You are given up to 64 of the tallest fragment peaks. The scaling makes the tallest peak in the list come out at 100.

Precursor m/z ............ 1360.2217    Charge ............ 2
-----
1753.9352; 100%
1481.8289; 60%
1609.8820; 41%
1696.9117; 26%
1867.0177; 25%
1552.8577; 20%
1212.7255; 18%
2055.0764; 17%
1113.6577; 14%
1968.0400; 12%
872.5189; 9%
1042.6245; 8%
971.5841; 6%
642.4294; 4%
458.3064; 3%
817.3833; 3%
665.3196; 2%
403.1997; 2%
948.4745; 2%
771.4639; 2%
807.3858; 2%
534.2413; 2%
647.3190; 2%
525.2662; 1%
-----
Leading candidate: VAMLSYSTLGSGAGPDVAAVTEAIAIVR, 99%
Elemental formula: C119H199N31O39S
Error: +1.0 ppm
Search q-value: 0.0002
Source protein: Phosphate acetyltransferase (PPAR00522_LOCUS16379, A0A7S0VCB8)
Measured neutral mass: 2718.429 Da
What each peak is:
-----
1753.9352; 100% y19
1481.8289; 60% y15
1609.8820; 41% y17
1696.9117; 26% y18
1867.0177; 25% y20
1552.8577; 20% y16
1212.7255; 18% y12
2055.0764; 17% y22
1113.6577; 14% y11
1968.0400; 12% y21
872.5189; 9% y8
1042.6245; 8% y10
971.5841; 6% y9
642.4294; 4% y6
458.3064; 3% y4
817.3833; 3% ?
665.3196; 2% b6
403.1997; 2% int AMLS
948.4745; 2% b9-H2O
771.4639; 2% y7
807.3858; 2% ?
534.2413; 2% ?
647.3190; 2% b6-H2O
525.2662; 1% ?
-----

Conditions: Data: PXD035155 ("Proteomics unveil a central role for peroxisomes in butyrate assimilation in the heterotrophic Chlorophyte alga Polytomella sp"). Source species: Polytomella sp. SAG 198.80. Sample conditions: strain: SAG 198.80; material: cells; medium: HBP medium with butyrate (1 gC/L); time: exponential growth phase. Protein cleavage by trypsin. The experiment used Q Exactive HF as its mass spectrometer.